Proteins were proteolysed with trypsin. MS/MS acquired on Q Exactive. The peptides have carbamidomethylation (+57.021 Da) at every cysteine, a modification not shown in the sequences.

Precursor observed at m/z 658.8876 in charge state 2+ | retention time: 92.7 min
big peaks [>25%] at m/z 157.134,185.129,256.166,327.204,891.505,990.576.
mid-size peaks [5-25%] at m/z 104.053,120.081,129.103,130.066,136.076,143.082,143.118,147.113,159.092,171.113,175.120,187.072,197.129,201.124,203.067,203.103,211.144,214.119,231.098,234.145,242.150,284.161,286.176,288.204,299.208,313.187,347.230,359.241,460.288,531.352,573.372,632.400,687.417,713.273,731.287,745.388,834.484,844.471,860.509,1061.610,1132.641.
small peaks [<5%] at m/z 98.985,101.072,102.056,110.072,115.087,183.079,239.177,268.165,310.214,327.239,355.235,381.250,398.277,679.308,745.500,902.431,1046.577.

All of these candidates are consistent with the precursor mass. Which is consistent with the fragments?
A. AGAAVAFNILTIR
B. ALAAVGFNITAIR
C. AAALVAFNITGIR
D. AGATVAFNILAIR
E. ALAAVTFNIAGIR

Result: B, ALAAVGFNITAIR. The b and y ion matches total 2 for A, 14 for B, 7 for C, 3 for D and 9 for E.

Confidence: 99%
Peak annotations:
y1	175.120
y2	288.204
y3	359.241
y4	460.288
y5	573.372
y6	687.417
y7	834.484
y8	891.505
y9	990.576
y10	1061.610
y11	1132.641
b2	185.129
b3	256.166
b4	327.204
a2	157.134
a4	299.208
AA-CO internal	115.087
AA internal	143.082
AV-CO internal	143.118
AV internal	171.113
AAV internal	242.150
ITA-H2O internal	268.165
ITA internal	286.176
LAAV internal	355.235
immonium F	120.081